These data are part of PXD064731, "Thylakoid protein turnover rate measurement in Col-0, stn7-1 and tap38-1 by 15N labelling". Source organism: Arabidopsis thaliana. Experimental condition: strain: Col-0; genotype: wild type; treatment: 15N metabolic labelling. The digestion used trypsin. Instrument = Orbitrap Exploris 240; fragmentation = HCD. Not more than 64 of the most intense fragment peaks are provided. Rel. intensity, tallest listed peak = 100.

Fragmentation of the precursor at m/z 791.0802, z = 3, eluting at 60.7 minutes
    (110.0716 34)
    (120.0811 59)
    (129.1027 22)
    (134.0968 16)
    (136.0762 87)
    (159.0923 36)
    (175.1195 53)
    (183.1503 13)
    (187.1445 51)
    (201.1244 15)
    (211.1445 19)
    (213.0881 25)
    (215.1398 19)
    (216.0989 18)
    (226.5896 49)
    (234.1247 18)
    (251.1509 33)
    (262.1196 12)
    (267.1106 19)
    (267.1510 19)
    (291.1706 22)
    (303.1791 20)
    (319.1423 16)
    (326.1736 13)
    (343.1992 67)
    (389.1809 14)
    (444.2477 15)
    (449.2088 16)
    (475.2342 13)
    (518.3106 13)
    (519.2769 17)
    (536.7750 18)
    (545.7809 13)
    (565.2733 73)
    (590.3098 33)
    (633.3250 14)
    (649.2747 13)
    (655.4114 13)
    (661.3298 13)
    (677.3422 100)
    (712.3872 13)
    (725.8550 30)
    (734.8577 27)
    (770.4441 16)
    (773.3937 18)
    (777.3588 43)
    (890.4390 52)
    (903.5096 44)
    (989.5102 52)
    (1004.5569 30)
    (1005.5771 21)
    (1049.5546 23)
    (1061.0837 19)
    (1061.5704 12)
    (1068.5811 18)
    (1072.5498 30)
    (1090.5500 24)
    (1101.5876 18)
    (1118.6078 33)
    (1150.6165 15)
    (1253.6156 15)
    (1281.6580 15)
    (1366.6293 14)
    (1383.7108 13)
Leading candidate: HEGIQPDIVTYNTLLSAC[Carbamidomethyl]AIR (almost certain, 99%)
Modified residues: carbamidomethylation on C18; Chemical formula: C103H167N29O33S; Error: +7.8 ppm; Intensity explained: 60%; Cleavages seen: 13 of 20; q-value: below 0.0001; Neutral mass: 2370.219 Da
Peak labels:
- y(6), 677.3422
- Y immonium, 136.0762
- b(5), 565.2733
- y(1), 175.1195
- b(9), 989.5102
- b(8), 890.4390
- internal TL-CO, 187.1445
- y(8), 903.5096
- b(7), 777.3588
- H immonium, 110.0716
- y(10), 1118.6078
- y(5), 590.3098
- b(10)-H2O, 1072.5498
- b(13)-H2O^2, 725.8550
- y(9), 1004.5569
- b(13)^2, 734.8577
- internal PD, 213.0881
- b(10), 1090.5500
- b(2), 267.1106
- internal TL, 215.1398
- y(10)-NH3, 1101.5876
- b(10)-H2O^2, 536.7750
- y(7)-NH3, 773.3937
- internal NT, 216.0989
- y(4), 519.2769
- y(11), 1281.6580
- b(11), 1253.6156
- internal VT, 201.1244
- b(7)^2, 389.1809
- b(10)^2, 545.7809
- internal PDI, 326.1736